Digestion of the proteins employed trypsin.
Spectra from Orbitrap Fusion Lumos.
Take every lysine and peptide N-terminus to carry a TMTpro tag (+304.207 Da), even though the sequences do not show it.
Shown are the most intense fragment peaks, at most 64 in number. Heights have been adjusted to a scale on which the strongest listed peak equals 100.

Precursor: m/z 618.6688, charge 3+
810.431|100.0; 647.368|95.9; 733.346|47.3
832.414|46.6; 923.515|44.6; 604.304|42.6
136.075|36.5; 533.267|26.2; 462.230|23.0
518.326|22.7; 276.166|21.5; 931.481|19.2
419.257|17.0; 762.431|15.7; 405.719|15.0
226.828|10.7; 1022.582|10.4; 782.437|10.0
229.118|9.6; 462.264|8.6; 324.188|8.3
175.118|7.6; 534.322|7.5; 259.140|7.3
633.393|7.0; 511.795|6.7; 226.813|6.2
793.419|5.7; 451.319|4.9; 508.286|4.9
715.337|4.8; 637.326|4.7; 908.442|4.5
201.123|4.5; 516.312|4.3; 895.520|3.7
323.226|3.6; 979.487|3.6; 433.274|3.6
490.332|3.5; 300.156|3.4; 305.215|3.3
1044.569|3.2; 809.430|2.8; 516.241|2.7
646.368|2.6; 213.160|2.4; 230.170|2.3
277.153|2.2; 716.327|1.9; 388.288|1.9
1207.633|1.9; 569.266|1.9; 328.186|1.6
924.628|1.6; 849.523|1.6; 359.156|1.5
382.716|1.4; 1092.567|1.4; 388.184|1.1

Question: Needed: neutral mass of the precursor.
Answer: The expression (m/z − 1.00728) × 3 evaluates to 1852.985 Da.

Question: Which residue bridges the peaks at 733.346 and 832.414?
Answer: The spacing of 99.068 matches valine (V), whose residue mass is 99.068.

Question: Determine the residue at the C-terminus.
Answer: R, arginine.

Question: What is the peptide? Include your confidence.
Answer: NVEYLVVEAAGETR (99%)

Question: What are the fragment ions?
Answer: 810.431 b4+, 647.368 b3+, 733.346 y7+, 832.414 y8+, 923.515 b5+, 604.304 y6+, 136.075 Imm-Y, 533.267 y5+, 462.230 y4+, 518.326 b2+, 276.166 y2+, 931.481 y9+, 419.257 b1+, 1022.582 b6+, 782.437 a4+, 229.118 int. VE, 175.118 y1+, 259.140 y2-NH3+, 715.337 y7-H2O+, 201.123 int. VE-CO, 895.520 a5+, 490.332 a2+, 300.156 int. VEA, 305.215 intact tag, 1044.569 y10+, 516.241 y5-NH3+, 213.160 int. LV, 277.153 int. YL, 1207.633 y11+, 328.186 int. VVE, 359.156 int. AGET, 388.184 y3-NH3+

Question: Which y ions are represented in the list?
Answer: y1, y2, y4, y5, y6, y7, y8, y9, y10 and y11.

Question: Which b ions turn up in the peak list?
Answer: b1, b2, b3, b4, b5 and b6.

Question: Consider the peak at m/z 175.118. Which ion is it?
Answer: The annotation at m/z 175.118 is y1+, which stands for the last residue (R), charge 1+.